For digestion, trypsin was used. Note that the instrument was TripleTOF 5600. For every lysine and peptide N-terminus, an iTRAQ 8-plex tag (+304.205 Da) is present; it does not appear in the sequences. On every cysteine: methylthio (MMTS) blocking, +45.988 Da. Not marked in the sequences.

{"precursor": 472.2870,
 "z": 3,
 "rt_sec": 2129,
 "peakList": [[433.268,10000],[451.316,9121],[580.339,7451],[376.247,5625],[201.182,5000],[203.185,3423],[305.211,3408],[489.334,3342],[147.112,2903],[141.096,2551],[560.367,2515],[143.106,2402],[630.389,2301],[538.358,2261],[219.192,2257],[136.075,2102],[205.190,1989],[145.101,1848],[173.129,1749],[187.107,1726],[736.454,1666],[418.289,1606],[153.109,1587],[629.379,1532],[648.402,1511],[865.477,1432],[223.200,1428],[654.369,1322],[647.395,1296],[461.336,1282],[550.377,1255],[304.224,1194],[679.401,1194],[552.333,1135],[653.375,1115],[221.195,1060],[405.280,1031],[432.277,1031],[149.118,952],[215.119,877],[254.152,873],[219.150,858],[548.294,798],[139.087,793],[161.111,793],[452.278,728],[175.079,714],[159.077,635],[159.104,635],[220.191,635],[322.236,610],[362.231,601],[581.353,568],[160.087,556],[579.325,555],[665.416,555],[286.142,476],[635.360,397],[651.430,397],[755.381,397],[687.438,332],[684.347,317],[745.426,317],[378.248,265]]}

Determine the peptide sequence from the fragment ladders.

Precursor m/z 472.2870 at 3+ works out to 1413.839 Da neutral mass.

y ladder from the C-terminus, baseline water + proton = 19.018:
y1 451.316: +432.298 = K(+304.21)
y2 550.377: +99.061 = V
y3 665.416: +115.039 = D
y4 736.454: +71.038 = A
What is left from the last y ion to MH+: 678.39 = unidentified residues

b series, reading in from the N-terminus, initial value a proton (1.007):
b1 433.268: +432.261 = Q with the terminal +304.21
b2 580.339: +147.071 = F
b3 679.401: +99.062 = V
b? 865.477: +186.076 = possibly W, or A + D, or E + G
Spacing between the final b ion and MH+ minus water: 531.36 = possibly K(+304.21) + V

Peptide match QFVADVK; calc. mass 1413.844 Da.

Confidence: secure, 99%
Peaks accounted for: 433.268 is b1, 451.316 is y1, 580.339 is b2, 305.211 is tag ion, 736.454 is y4, 865.477 is b5, 647.395 is y3-H2O, 550.377 is y2, 679.401 is b3, 405.280 is a1, 665.416 is y3